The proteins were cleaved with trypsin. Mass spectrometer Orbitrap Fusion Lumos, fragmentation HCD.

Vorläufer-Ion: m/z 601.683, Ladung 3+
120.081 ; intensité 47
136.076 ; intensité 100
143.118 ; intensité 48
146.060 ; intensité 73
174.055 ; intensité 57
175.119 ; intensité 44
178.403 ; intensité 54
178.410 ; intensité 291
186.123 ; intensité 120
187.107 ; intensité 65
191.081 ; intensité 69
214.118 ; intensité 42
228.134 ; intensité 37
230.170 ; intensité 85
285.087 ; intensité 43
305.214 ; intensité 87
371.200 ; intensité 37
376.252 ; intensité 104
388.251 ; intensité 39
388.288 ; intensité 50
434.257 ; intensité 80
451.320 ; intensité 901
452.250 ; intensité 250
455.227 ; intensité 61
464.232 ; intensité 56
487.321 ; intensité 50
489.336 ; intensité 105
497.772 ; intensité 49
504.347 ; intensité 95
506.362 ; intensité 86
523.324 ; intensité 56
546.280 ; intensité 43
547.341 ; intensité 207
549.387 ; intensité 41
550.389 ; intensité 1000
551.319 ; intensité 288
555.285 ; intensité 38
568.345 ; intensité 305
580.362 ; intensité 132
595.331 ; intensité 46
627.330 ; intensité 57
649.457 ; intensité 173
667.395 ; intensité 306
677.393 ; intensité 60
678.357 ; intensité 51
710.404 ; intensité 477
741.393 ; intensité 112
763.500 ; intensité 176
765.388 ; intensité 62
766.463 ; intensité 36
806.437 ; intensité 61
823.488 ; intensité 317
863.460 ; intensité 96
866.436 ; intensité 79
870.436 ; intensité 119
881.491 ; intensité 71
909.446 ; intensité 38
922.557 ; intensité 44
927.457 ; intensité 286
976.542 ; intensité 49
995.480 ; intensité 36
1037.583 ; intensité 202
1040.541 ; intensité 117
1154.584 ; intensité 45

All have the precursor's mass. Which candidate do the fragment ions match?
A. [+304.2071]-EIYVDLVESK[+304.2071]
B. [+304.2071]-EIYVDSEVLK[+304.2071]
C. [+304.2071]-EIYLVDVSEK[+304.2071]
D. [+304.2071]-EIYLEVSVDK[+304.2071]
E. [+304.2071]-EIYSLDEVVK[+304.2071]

Choice C, [+304.2071]-EIYLVDVSEK[+304.2071].

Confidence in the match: 99%
Ion assignments: 136.076 Y immonium, 305.214 intact tag, 434.257 b1, 451.320 y1, 547.341 b2, 580.362 y2, 667.395 y3, 710.404 b3, 766.463 y4, 823.488 b4, 881.491 y5, 922.557 b5, 1037.583 b6